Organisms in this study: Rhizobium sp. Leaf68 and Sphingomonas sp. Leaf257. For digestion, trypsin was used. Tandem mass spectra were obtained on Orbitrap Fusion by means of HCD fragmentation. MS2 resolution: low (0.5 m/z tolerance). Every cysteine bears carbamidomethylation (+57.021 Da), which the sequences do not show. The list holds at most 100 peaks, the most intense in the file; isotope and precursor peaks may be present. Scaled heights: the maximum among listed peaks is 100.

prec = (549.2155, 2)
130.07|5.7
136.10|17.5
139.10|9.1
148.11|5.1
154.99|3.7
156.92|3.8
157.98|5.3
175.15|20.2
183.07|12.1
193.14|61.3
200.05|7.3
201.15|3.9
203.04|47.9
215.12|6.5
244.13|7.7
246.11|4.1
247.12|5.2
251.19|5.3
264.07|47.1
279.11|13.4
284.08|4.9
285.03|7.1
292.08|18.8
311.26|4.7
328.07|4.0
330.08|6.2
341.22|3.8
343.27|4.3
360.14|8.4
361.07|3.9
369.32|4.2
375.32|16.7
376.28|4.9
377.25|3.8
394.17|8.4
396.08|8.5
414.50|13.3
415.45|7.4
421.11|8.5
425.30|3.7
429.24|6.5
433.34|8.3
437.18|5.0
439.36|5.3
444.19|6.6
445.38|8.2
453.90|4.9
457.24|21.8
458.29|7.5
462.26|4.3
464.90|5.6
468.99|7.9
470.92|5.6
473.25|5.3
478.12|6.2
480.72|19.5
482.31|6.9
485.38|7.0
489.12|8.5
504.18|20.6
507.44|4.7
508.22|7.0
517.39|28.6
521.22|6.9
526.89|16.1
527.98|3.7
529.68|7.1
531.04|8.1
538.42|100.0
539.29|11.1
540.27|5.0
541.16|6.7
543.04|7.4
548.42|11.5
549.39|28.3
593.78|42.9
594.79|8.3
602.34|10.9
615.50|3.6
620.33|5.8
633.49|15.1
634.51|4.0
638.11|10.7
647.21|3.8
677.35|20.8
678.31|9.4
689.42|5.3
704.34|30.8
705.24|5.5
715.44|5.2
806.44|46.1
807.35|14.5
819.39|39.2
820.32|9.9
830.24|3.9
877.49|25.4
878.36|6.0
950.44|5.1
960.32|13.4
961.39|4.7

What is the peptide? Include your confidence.
M[+15.9949]MDAEEAER, probability 95%

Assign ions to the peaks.
y1 at 175.15, y3 at 375.32, y4 at 504.18, y5 at 633.49, y6 at 704.34, y7 at 819.39, y8 at 950.44, b2 at 279.11, b3 at 394.17, a2 at 251.19, y5+i at 634.51, y7+i at 820.32

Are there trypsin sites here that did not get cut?
No site was missed.

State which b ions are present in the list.
b2 and b3.

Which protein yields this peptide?
Enoyl-CoA hydratase (N4G62_02435, A0ABU5LLT4, Sphingomonas sanguinis), residues 165 to 173 (shared; other genes: 4).

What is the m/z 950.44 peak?
The ion at m/z 950.44 is y8, corresponding to the last 8 residues (MDAEEAER), charge 1+.